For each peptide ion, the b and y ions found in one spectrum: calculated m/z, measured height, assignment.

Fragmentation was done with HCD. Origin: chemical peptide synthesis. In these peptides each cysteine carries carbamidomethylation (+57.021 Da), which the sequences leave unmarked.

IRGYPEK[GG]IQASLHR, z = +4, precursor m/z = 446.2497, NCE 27
156.593 4 y2++
175.119 12 y1
213.135 4 y3++
245.642 2 b4++
256.651 6 y4++
270.192 2 b2
292.169 5 y5++
294.169 15 b5++
312.178 26 y2
320.175 2 b7+++
327.214 3 b3
356.198 11 y6++
358.690 5 b6++
400.556 3 b9+++
412.741 22 y7++
425.262 23 y3
431.574 16 y10+++
479.759 12 b7++
490.277 100 b4
512.294 35 y4
533.809 23 y8++
536.301 5 b8++
583.331 50 y5
587.330 2 b5
598.331 8 y9++
600.330 6 b9++
635.849 2 b10++
646.857 13 y10++
679.365 2 b11++
711.390 25 y6
716.373 22 b6
824.474 8 y7
958.510 4 b7

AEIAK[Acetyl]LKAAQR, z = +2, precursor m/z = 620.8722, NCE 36
175.119 37 y1
201.087 74 b2
303.178 3 y2
314.171 37 b3
374.215 23 y3
385.208 19 b4
428.772 25 y7++
445.252 53 y4
464.290 38 y8++
520.832 37 y9++
555.314 10 b5
573.347 83 y5
585.354 12 y10++
686.431 100 y6
856.536 61 y7
927.573 85 y8
1040.657 26 y9

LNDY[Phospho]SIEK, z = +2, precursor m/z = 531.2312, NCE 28
147.113 22 y1
228.134 28 b2
276.155 21 y2
343.161 6 b3
389.239 5 y3
417.668 3 y6++
474.689 16 y7++
476.271 15 y4
586.191 2 b4
719.301 29 y5
834.328 100 y6
948.371 95 y7

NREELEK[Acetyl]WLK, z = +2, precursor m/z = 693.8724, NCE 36
147.113 40 y1
260.197 31 y2
271.151 5 b2
400.194 4 b3
446.276 15 y3
471.238 9 b7++
529.237 15 b4
564.278 7 b8++
616.382 10 y4
620.820 2 b9++
642.321 11 b5
745.424 4 y5
771.363 65 b6
858.508 4 y6
941.469 100 b7
987.551 2 y7
1116.594 4 y8
1127.548 51 b8
1240.632 14 b9

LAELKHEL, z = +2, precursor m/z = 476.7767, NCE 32
132.102 16 y1
185.128 68 b2
261.145 4 y2
314.171 21 b3
320.195 9 y5++
346.708 9 b6++
384.716 11 y6++
398.203 100 y3
411.229 13 b7++
420.235 66 y7++
526.298 43 y4
639.382 34 y5
768.425 64 y6
821.452 13 b7
839.462 78 y7